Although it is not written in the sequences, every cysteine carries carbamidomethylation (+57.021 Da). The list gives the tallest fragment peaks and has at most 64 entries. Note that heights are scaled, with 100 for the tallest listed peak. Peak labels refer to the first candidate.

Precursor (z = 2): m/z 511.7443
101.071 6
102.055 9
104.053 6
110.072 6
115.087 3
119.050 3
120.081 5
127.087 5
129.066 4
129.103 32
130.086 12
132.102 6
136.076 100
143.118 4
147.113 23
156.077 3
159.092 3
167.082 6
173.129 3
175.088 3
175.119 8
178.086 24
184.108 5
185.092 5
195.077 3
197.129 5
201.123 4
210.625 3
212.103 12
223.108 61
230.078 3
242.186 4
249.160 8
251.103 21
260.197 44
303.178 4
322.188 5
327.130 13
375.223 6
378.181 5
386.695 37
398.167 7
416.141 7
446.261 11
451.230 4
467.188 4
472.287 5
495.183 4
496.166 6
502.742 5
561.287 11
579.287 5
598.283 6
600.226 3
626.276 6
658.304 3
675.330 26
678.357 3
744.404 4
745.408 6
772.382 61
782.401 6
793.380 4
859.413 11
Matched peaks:
147.113 → y1
260.197 → y2
375.223 → y3
446.261 → y4
561.287 → y5
675.330 → y6
772.382 → y7
386.695 → y7(2+)
859.413 → y8
251.103 → b2
129.103 → y1-H2O
130.086 → y1-NH3
242.186 → y2-H2O
658.304 → y6-NH3
378.181 → y7-NH3(2+)
223.108 → a2
502.742 → precursor-H2O(2+)
167.082 → internal SP-H2O
184.108 → internal PN-CO
185.092 → internal SP
212.103 → internal PN
230.078 → internal ND
327.130 → internal PND
398.167 → internal PNDA
416.141 → internal NDAD
626.276 → internal PNDADL
136.076 → Y immonium
Interpretation: YSPNDADLK
Posterior probability: 99%
Share of listed intensity explained: 73%

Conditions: The biological material was derived from Actinia fragacea. Proteins were cut into peptides with trypsin. Fragmentation was carried out by HCD, with Q Exactive HF as the instrument.